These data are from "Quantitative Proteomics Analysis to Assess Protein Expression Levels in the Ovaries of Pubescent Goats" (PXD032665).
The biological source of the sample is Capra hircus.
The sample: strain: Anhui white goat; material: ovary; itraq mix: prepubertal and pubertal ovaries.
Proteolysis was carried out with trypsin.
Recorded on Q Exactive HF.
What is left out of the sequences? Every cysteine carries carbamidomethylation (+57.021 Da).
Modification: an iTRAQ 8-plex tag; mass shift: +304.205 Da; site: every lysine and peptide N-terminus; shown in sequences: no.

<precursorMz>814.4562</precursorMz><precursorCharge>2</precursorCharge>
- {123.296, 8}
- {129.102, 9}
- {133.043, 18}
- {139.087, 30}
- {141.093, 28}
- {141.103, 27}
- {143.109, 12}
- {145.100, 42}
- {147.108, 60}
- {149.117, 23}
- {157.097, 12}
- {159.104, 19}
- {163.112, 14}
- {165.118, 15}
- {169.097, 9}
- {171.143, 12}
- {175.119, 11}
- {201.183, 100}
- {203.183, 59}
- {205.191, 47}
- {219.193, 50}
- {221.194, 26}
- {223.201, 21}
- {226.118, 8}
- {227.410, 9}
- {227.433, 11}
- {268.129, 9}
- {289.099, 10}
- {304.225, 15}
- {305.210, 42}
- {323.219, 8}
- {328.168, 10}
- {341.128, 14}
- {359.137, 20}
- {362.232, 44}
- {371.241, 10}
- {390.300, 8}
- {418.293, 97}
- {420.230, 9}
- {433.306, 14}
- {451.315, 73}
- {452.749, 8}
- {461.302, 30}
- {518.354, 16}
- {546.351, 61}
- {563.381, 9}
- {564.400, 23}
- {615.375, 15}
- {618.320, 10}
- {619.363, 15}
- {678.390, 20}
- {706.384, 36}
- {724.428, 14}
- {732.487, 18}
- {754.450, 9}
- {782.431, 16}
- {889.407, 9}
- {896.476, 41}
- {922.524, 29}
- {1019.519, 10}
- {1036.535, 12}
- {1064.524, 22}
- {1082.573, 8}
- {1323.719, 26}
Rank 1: LQCPTCIK
Confidence: 98%
Chemical formula: C56[13C]14H122N18[15N]2O19S2 | Mass error: -4.2 ppm | Share of listed intensity explained: 34% | Residues the ladder does not order: P4-T5
Labelled peaks: y1 451.315; y2 564.400; y3 724.428; y5 922.524; y6 1082.573; b1 418.293; b2 546.351; b3 706.384; b6 1064.524; y1-H2O 433.306; a1 390.300; a2 518.354; a3 678.390; internal CPT-H2O 341.128; internal CPT 359.137; immonium C(cam) 133.043; whole tag 305.210